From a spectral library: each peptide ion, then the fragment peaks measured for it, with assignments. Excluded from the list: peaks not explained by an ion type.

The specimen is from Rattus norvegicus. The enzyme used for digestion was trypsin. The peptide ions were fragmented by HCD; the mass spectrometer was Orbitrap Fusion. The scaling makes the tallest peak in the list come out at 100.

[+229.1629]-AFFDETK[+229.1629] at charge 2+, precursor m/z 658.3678
120.081 12 Imm-F
230.170 100 whole tag
273.212 16 a1
301.207 23 b1
376.276 21 y1
410.172 2 FFD internal
420.281 7 a2
448.276 14 b2
477.323 13 y2
567.349 4 a3
588.355 3 y3-H2O
595.344 4 b3
606.367 13 y3
649.361 2 prec-H2O^2
710.371 22 b4
721.393 6 y4
811.418 4 a5
839.414 6 b5
868.461 6 y5
922.453 1 b6-H2O
940.462 2 b6
1015.530 7 y6
Certainty: firm

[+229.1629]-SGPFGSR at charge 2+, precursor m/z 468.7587
120.081 6 Imm-F
145.061 2 GS internal
155.082 5 GP internal
157.108 2 y1-H2O
158.092 38 y1-NH3
175.119 55 y1
230.170 61 whole tag
244.140 2 y2-H2O
245.125 10 y2-NH3
262.151 5 y2
282.151 2 y5^2
289.208 11 a1
302.148 20 y3-NH3
317.203 22 b1
319.173 9 y3
346.229 6 a2
356.214 4 b2-H2O
359.171 6 GPFG internal
374.224 100 b2
389.183 5 PFGS internal
443.282 3 a3
449.215 4 y4-NH3
459.754 17 prec-H2O^2
466.241 5 y4
471.277 9 b3
546.267 11 y5-NH3
563.294 13 y5
590.351 53 a4
602.305 3 y6-H2O
603.289 17 y6-NH3
618.346 36 b4
620.315 24 y6
647.372 11 a5
675.367 39 b5
734.404 15 a6
744.390 3 b6-H2O
762.399 6 b6
Certainty: firm

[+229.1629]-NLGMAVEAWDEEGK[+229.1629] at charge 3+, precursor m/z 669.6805
159.092 58 Imm-W
201.123 4 VE-CO internal
217.082 3 DE-CO internal
217.152 2 y2^2
229.118 4 VE internal
230.129 2 AW-CO internal
230.170 84 whole tag
245.077 5 DE internal
258.124 5 AW internal
302.114 5 WD internal
344.214 14 b1
373.151 3 AWD internal
376.276 53 y1
429.302 6 a2
433.298 60 y2
457.298 10 b2
514.319 36 b3
544.329 7 y3-H2O
562.340 31 y3
617.364 9 a4
645.360 57 b4
673.372 10 y4-H2O
688.401 9 a5
691.383 30 y4
716.397 100 b5
787.468 4 a6
788.400 4 y5-H2O
806.410 33 y5
815.465 34 b6
916.513 6 a7
944.507 40 b7
992.487 10 y6
1015.544 23 b8
1063.522 5 y7
Certainty: firm

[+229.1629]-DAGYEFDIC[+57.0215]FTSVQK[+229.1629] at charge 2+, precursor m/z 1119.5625
120.080 9 Imm-F
136.075 9 Imm-Y
193.097 5 GY-CO internal
221.092 3 GY internal
230.170 100 whole tag
293.113 4 YE internal
345.197 55 b1
376.276 32 y1
388.240 14 a2
416.234 18 b2
455.248 3 b3-H2O
473.256 30 b3
486.326 4 y2-H2O
487.308 5 y2-NH3
504.335 18 y2
603.404 6 y3
608.324 21 a4
636.320 19 b4
690.435 6 y4
737.368 11 a5
765.362 27 b5
791.480 5 y5
884.438 6 a6
912.427 5 b6
1009.449 4 b7-H2O
1027.458 37 b7
1098.580 4 y7
1140.541 4 b8
Certainty: firm

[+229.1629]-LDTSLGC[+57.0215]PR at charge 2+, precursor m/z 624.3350
133.043 7 Imm-C(cam)
158.092 12 y1-NH3
173.128 2 SL-CO internal
175.119 25 y1
201.124 2 SL internal
230.170 100 whole tag
255.145 63 y2-NH3
272.172 21 y2
315.260 16 a1
343.255 17 b1
415.176 7 y3-NH3
417.200 2 DTSL internal
432.202 3 y3
458.282 43 b2
472.197 4 y4-NH3
489.224 8 y4
531.334 3 a3
559.330 10 b3
602.313 7 y5
615.332 3 prec-H2O^2
618.367 7 a4
628.351 12 b4-H2O
646.362 42 b4
689.340 10 y6
731.452 8 a5
741.436 5 b5-H2O
759.446 17 b5
772.378 2 y7-H2O
788.473 3 a6
790.388 66 y7
798.455 3 b6-H2O
816.467 31 b6
888.389 4 y8-NH3
905.415 19 y8
948.503 23 a7
976.498 10 b7
Certainty: firm